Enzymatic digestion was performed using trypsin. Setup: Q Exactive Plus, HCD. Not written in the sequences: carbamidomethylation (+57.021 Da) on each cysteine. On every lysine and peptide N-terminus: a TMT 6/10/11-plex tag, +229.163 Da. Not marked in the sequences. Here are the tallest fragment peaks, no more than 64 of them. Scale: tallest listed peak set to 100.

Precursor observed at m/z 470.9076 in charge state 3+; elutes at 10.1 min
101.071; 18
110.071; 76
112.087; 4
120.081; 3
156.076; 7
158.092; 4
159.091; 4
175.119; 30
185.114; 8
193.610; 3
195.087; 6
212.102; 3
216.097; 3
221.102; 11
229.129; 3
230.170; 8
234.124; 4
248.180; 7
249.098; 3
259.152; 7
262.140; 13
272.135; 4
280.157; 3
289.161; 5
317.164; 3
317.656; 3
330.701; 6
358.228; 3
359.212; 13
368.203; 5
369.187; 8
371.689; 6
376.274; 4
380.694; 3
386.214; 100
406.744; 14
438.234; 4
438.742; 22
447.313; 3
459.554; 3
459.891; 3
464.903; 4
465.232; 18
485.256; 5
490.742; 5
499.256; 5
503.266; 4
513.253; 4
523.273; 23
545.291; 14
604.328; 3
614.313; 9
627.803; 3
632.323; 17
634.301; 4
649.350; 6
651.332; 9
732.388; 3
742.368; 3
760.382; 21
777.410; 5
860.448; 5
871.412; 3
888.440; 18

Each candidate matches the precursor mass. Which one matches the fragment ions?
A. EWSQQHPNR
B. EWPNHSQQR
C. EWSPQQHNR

Result: A, EWSQQHPNR. Looking at matched b and y ions, we get 13 for A, 4 for B and 5 for C.

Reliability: almost certain
Fragment matches:
ion	m/z
immonium Q	101.071
immonium H	110.071
immonium R-NH3	112.087
y(1)-NH3	158.092
immonium W	159.091
y(1)	175.119
y(3) 2+	193.610
int(PN)	212.102
int(SQ)	216.097
whole tag	230.170
y(4) 2+	262.140
y(2)-NH3	272.135
y(2)	289.161
y(5)-NH3 2+	317.656
b(1)	359.212
y(3)-H2O	368.203
y(3)-NH3	369.187
y(3)	386.214
p-H2O 3+	464.903
p-NH3 3+	465.232
b(6) 2+	513.253
y(4)	523.273
b(2)	545.291
a(3)	604.328
b(3)-H2O	614.313
b(3)	632.323
y(5)-NH3	634.301
y(5)	651.332
a(4)	732.388
b(4)-H2O	742.368
b(4)	760.382
a(5)	860.448
b(5)-NH3	871.412
b(5)	888.440